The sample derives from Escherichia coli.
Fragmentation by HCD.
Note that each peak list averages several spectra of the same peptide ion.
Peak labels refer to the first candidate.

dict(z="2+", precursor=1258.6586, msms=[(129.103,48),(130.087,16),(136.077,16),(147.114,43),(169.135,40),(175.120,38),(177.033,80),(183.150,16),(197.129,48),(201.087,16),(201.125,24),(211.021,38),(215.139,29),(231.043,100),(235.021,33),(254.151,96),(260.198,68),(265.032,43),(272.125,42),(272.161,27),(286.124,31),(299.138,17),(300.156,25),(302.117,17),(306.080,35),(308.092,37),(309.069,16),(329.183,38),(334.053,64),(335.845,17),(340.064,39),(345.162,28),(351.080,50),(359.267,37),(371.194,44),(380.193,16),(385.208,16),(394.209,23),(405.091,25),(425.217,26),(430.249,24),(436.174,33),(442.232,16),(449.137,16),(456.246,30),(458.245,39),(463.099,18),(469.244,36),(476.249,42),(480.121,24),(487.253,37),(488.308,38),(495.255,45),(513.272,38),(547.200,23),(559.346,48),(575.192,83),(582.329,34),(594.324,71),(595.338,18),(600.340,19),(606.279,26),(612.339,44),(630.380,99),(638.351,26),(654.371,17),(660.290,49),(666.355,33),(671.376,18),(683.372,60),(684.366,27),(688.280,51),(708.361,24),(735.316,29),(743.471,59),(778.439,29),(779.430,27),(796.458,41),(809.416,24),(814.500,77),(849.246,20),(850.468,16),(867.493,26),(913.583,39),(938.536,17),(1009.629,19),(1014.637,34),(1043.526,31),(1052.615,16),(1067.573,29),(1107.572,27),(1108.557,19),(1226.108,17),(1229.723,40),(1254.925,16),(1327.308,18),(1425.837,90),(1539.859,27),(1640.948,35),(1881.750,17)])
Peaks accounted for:
mz,ion
147.114,y1+ +K
260.198,y2+ +L
359.267,y3+ +V
488.308,y4+ +E
559.346,y5+ +A
630.380,y6+ +A
743.471,y7+ +I
814.500,y8+ +A
913.583,y9+ +V
1014.637,y10+ +T
1229.723,y12+ +NT
1425.837,y14+ +PV
1539.859,y15+ +N
1640.948,y16+ +T
480.121,b2+ +AC[Glutathione]
129.103,y1-H2O+
130.087,y1-NH3+
575.192,b3-H2O+
254.151,TVA-H2O internal
272.125,AAE internal
272.161,TVA internal
300.156,AEV internal
329.183,ITN internal
371.194,AAEV internal
385.208,IAAE internal
425.217,NPVN internal
513.272,PVNTT internal
612.339,PVNTTV internal
Sequence: AC[Glutathione]IGIITNPVNTTVAIAAEVLK - almost certain
Formula: C108H186N28O36S2 | Stretches of unproven order: A1-C2, I3-I6, P9-V10, N11-T12